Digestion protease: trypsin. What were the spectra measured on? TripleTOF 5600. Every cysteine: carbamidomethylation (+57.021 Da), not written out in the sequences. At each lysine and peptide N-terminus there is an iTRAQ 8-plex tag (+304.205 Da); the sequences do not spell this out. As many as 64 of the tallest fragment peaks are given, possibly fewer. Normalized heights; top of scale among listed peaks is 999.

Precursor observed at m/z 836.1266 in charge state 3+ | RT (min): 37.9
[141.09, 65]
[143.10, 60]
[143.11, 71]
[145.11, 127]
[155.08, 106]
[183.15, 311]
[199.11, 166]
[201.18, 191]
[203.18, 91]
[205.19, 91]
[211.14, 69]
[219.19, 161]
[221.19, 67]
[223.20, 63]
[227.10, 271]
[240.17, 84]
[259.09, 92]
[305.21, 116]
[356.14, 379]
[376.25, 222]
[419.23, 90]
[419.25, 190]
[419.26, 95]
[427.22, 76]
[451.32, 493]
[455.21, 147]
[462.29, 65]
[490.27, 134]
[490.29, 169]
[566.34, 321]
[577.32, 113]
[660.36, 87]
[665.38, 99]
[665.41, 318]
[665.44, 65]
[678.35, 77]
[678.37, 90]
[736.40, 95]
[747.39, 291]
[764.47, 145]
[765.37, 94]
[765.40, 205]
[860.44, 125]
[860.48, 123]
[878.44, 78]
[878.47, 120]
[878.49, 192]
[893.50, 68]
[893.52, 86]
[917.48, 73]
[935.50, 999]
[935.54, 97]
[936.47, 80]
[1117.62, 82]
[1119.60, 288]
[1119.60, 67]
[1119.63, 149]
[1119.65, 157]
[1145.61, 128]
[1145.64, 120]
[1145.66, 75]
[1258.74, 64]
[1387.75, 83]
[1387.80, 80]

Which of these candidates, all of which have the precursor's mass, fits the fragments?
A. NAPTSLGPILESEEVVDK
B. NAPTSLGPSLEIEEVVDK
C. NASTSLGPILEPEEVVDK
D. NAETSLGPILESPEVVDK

The answer is C. Matched b and y ions stand at 7 for A, 7 for B, 16 for C and 7 for D.

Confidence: firm
Assignments: 935.50 (b7), 451.32 (y1), 356.14 (int. EPE), 566.34 (y2), 665.41 (y3), 183.15 (int. PI-CO), 747.39 (b5-H2O), 227.10 (int. EP), 765.40 (b5), 878.49 (b6), 419.25 (b1), 490.29 (b2), 199.11 (int. EP-CO), 1119.63 (y7), 455.21 (int. PEEV), 764.47 (y4), 860.48 (b6-H2O), 1145.64 (b9), 305.21 (tag ion), 577.32 (b3), 155.08 (int. GP), 259.09 (int. EE), 678.37 (b4), 660.36 (b4-H2O), 893.52 (y5), 1387.75 (b11), 211.14 (int. PI), 462.29 (a2), 1258.74 (b10)